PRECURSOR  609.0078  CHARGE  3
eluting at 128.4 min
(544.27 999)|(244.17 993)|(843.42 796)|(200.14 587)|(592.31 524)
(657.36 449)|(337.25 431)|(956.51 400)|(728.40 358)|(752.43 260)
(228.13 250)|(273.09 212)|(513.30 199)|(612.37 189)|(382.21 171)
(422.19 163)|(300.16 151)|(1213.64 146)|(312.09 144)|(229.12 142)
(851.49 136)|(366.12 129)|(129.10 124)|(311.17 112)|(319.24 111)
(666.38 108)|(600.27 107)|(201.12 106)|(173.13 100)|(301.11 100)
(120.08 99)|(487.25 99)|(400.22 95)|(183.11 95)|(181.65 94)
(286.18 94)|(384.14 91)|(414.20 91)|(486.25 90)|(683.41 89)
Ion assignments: 244.17 y2 +PK | 487.25 y4 +QD | 544.27 y5 +G | 657.36 y6 +I | 728.40 y7 +A | 843.42 y8 +D | 956.51 y9 +L | 1213.64 y12 +ASV | 228.13 b2 +NL | 400.22 b4 +TA | 513.30 b5 +I | 612.37 b6 +V | 683.41 b7 +A | 129.10 y1-18 | 311.17 b3-18 | 382.21 b4-18 | 666.38 b7-17 | 752.43 b8-18 | 851.49 b9-18 | 200.14 a2 | 201.12 internal LD-28 | 229.12 internal LD | 286.18 internal LTA | 300.16 internal LDA | 301.11 internal GQD | 414.20 internal IGQD
Proposed peptide: NLTAIVASVLDAIGQDPK
Chance of being right: 99%
Alternative assignments: none close
Chemical formula: C80H137N21O27
Theoretical neutral mass: 1823.9993 Da
Precursor mass error: +1.3 ppm
Explained intensity: 75%
Protein: Trehalose 2-sulfotransferase (stf0, O53699)
Location: 217-234
Taxon: Mycobacterium tuberculosis
Measured neutral mass: 1824.002 Da
Residues the ladder does not order: N1-L2, T3-A4, S8-V9, Q15-D16, P17-K18

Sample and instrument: Material from Mycobacterium tuberculosis H37Rv was analysed. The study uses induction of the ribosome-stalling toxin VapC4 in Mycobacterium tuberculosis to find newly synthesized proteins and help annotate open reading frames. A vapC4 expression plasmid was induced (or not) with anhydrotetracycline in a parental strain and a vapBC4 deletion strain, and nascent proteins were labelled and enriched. Proteins were cut into peptides with trypsin. These spectra were measured on Orbitrap Eclipse.